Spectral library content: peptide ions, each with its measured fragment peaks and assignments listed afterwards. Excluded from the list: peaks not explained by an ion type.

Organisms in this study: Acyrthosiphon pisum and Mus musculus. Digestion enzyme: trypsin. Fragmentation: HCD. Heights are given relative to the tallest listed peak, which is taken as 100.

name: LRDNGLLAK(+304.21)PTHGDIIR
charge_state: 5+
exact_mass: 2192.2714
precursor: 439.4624
productMz: [110.071,157.134,171.113,175.119,185.128,195.088,199.108,239.114,253.166,288.203,305.215,355.701,385.220,401.287,406.225,447.604,454.751,471.285,499.262,504.347,508.978,516.314,528.289,530.362,538.273,539.256,556.284,573.336,617.431,641.373,652.341,669.368,710.394,782.451,811.442,890.485,908.495]
rel_int: [54,21,11,21,12,4,5,4,9,4,44,53,6,23,16,15,39,15,8,41,19,7,35,6,6,7,100,67,24,28,11,36,48,4,33,5,54]
label: ["H immonium","internal LA-CO","internal GL","y1","internal LA","internal HG","internal PT","internal TH","b2-NH3","y2","whole tag","y6^2+","b3","y3","y7^2+","y9^3+","y8^2+","y10^3+","b4","internal AK(+304.21)","y11^3+","y4","a5","internal K(+304.21)P","b5-H2O","b5-NH3","b5","y5","internal LAK(+304.21)","a6","b6-NH3","b6","y6","b7","y7","y8-H2O","y8"]
Conf.: very strong

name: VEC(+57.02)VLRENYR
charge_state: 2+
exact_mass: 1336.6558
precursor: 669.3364
productMz: [112.087,136.076,158.092,175.119,201.124,229.118,232.112,260.107,272.070,290.081,321.156,338.183,371.139,389.149,435.199,452.226,475.263,488.218,546.767,555.280,563.258,581.268,619.801,660.333,660.822,720.343,757.402,833.427,858.451,886.445,932.496,972.495,1000.489,1092.526,1135.557,1163.552,1221.569]
rel_int: [16,23,13,77,62,36,24,13,9,11,10,11,9,48,8,28,8,7,15,79,7,35,17,8,24,50,14,100,13,12,51,9,27,87,47,15,49]
label: ["R-NH3 immonium","Y immonium","y1-NH3","y1","a2","b2","internal C(+57.02)V-CO","internal C(+57.02)V","internal EC(+57.02)-H2O","internal EC(+57.02)","y2-NH3","y2","b3-H2O","b3","y3-NH3","y3","y7^2+","b4","y8-NH3^2+","y8^2+","y4-H2O","y4","y9^2+","precursor-H2O^2+","precursor-NH3^2+","y5-NH3","b6","y6-NH3","a7","b7","y7-NH3","a8","b8","y8-NH3","a9","b9","y9-NH3"]
Conf.: very strong

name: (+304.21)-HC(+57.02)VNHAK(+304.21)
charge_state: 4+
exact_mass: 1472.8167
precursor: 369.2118
productMz: [110.071,209.103,221.641,224.114,232.112,252.109,260.106,301.656,305.215,330.212,351.191,374.149,378.720,387.234,408.212,414.279,442.274,451.320,468.228,476.741,508.270,511.209,516.783,522.357,602.304,659.417,701.373,815.416]
rel_int: [100,2,12,3,7,4,2,17,22,6,5,3,2,3,15,7,20,37,2,4,2,2,4,22,6,3,4,10]
label: ["H immonium","internal HA","b1^2+","internal NH-CO","internal C(+57.02)V-CO","internal NH","internal C(+57.02)V","b2^2+","whole tag","y3^2+","b3^2+","internal C(+57.02)VN","y4-NH3^2+","y4^2+","b4^2+","a1","b1","y1","b5-NH3^2+","b5^2+","y6-NH3^2+","internal C(+57.02)VNH","y6^2+","y2","b2","y3","b3","b4"]
Conf.: very strong